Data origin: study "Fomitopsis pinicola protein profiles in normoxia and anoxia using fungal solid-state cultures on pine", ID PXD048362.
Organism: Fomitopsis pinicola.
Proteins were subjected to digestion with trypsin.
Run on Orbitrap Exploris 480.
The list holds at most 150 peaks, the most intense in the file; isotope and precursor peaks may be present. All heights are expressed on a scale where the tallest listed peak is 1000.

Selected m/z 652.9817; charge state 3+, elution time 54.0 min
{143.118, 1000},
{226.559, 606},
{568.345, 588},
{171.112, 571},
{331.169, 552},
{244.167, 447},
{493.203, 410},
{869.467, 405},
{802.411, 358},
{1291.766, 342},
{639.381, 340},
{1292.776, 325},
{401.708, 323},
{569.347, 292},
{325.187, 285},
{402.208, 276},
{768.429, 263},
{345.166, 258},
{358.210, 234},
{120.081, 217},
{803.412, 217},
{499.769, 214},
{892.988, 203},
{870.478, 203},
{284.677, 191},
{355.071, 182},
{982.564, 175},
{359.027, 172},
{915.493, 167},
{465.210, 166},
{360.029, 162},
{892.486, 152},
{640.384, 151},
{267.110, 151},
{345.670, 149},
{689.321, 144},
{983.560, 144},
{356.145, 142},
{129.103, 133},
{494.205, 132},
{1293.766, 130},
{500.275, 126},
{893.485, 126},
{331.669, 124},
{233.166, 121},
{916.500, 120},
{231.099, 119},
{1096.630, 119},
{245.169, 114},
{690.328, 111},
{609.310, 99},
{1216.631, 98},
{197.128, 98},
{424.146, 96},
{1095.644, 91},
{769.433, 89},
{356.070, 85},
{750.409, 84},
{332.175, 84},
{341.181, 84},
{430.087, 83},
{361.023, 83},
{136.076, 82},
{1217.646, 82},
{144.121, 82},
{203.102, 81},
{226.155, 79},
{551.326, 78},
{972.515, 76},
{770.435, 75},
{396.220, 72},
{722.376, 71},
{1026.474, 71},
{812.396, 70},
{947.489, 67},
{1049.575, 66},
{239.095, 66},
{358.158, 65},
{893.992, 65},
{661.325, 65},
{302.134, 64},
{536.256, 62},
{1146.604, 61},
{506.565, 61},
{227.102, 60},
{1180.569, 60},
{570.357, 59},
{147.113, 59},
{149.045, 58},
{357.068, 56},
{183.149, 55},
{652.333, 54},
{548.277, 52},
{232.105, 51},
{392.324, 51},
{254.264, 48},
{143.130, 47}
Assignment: FIDNAQEIDVDAVAHDGK - 0.60
Measured neutral mass: 1955.923 Da
Fragment assignments: 147.113: y1 | 812.396: y8 | 1026.474: y10 | 689.321: b6 | 129.103: y1-H2O | 302.134: y3-NH3 | 609.310: y6-NH3 | 233.166: a2 | 661.325: a6 | 120.081: F immonium | 690.328: b6 13C
Looks chimeric with: VAPEEHPVLLTEAPLNPK [z=3] - 171.112: b2 | 244.167: y2 | 358.210: y3 | 568.345: y5 | 639.381: y6 | 768.429: y7 | 869.467: y8 | 972.515: b9 | 982.564: y9 | 1095.644: y10 | 1291.766: y12